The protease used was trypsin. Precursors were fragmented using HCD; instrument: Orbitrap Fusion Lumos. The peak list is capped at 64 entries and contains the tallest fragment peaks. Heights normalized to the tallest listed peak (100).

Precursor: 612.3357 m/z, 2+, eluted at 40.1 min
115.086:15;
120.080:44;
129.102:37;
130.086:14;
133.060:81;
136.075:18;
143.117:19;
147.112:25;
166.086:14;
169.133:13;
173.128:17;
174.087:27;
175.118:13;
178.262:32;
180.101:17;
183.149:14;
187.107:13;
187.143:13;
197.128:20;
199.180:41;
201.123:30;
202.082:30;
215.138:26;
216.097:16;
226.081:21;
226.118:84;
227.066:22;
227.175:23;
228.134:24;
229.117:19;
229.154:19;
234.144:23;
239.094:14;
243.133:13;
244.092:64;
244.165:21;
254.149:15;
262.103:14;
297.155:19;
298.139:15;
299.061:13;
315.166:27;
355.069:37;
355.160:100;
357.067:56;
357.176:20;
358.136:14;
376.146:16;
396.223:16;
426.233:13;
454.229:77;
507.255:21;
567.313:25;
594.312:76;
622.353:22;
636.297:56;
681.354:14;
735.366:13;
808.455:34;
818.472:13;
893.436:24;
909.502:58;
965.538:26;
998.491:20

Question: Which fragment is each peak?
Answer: 147.112 -> y1; 622.353 -> y5; 808.455 -> y7; 909.502 -> y8; 202.082 -> b2; 315.166 -> b3; 129.102 -> y1-H2O; 130.086 -> y1-NH3; 297.155 -> b3-H2O; 298.139 -> b3-NH3; 174.087 -> a2; 120.080 -> imm F

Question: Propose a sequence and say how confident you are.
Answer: NSLTSVFNTLK (0.99)

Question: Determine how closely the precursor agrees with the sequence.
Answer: Error +0.9 ppm vs. calculated m/z 612.3352.

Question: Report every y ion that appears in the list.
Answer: y1, y5, y7 and y8.

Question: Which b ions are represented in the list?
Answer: b2 and b3.

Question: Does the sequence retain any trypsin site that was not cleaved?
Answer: Missed cleavages: none.